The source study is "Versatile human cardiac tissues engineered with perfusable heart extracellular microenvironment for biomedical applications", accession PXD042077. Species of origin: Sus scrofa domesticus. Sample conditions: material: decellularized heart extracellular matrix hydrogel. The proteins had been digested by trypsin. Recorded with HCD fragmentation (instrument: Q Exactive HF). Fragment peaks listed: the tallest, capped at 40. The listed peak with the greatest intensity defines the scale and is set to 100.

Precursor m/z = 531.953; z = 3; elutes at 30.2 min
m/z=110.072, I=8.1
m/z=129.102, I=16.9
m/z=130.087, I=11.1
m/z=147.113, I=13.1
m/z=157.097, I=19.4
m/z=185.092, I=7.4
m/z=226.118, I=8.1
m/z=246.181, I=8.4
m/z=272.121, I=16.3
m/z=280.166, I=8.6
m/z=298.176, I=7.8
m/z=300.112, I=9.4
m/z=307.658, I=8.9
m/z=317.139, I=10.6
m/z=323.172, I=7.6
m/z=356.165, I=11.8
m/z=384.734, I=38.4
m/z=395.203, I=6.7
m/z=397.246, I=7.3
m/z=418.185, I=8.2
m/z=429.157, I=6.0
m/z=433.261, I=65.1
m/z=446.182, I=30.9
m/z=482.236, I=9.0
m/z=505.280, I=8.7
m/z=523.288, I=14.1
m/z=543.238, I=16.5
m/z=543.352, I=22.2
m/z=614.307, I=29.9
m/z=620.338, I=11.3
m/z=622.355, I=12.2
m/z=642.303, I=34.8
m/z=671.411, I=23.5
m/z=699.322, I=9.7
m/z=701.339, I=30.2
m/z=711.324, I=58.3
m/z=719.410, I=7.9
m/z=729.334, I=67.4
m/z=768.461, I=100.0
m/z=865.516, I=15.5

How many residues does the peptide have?
Residue count: 15.

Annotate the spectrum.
{"147.11": "y1 +K", "246.18": "y2 +V", "543.35": "y5 +PTV", "671.41": "y7 +GA", "768.46": "y8 +P", "384.73": "y8 2+", "865.52": "y9 +P", "433.26": "y9 2+", "317.14": "b2 +C(+57.02)R", "446.18": "b3 +E", "543.24": "b4 +P", "272.12": "b4 2+", "642.30": "b5 +V", "729.33": "b6 +S", "129.10": "y1-H2O", "130.09": "y1-NH3", "300.11": "b2-NH3", "429.16": "b3-NH3", "711.32": "b6-H2O", "356.17": "b6-H2O 2+", "418.19": "a3", "614.31": "a5", "701.34": "a6", "157.10": "internal SP-CO", "185.09": "internal SP", "226.12": "internal PGA", "280.17": "internal PTV-H2O", "298.18": "internal PTV", "323.17": "internal PPGA", "397.25": "internal PTVV", "523.29": "internal PGAPTV"}

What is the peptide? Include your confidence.
  C(+57.02)REPVSPPGAPTVVK | 0.99

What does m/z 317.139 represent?
mz=317.139; ion=b2; description=the first 2 residues (CR), charge 1+

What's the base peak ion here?
The peak at m/z 768.461 comes from y8, that is, the last 8 residues (PGAPTVVK), charge 1+.